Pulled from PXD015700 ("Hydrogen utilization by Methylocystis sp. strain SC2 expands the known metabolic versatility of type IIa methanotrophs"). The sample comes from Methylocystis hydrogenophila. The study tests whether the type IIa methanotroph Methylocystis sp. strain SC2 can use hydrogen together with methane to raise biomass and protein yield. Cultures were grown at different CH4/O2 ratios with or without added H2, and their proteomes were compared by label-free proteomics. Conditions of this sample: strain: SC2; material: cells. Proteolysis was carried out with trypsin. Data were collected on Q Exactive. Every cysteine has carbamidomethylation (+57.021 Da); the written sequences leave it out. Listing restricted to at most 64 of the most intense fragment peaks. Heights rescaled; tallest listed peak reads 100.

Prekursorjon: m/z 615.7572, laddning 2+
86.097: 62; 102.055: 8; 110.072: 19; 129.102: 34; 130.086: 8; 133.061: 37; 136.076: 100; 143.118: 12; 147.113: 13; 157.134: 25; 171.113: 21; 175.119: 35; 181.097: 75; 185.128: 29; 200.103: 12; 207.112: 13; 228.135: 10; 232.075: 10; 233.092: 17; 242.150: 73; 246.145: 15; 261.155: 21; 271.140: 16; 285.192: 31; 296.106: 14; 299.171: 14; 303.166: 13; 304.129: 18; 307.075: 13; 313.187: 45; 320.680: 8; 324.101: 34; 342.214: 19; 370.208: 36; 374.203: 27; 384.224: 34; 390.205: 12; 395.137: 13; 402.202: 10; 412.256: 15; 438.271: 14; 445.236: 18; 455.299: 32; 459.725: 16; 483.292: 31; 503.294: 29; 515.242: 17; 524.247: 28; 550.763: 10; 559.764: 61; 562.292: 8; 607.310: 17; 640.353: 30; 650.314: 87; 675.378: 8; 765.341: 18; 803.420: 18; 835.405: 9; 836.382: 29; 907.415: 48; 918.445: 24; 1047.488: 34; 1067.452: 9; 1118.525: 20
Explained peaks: y1 at 147.113, y3 at 261.155, y6 at 650.314, y7 at 765.341, y8 at 836.382, y9 at 907.415, y10 at 1067.452, b2 at 324.101, b3 at 395.137, y1-18 at 129.102, y1-17 at 130.086, a2 at 296.106, Imm-E at 102.055, Imm-Y at 136.076
Interpretation: YCAADPYEGGK (99%)
PTMs: only the fixed ones | Molecular formula: C53H75N13O19S | Calculated monoisotopic mass: 1229.5023 Da | Precursor error: -2.0 ppm | Intensity explained: 27% | Protein match: Phosphoribosylformylglycinamidine synthase subunit PurL (purL, A0ABX6EHS2) | Residues: 461-471 | Precursor neutral mass: 1229.500 Da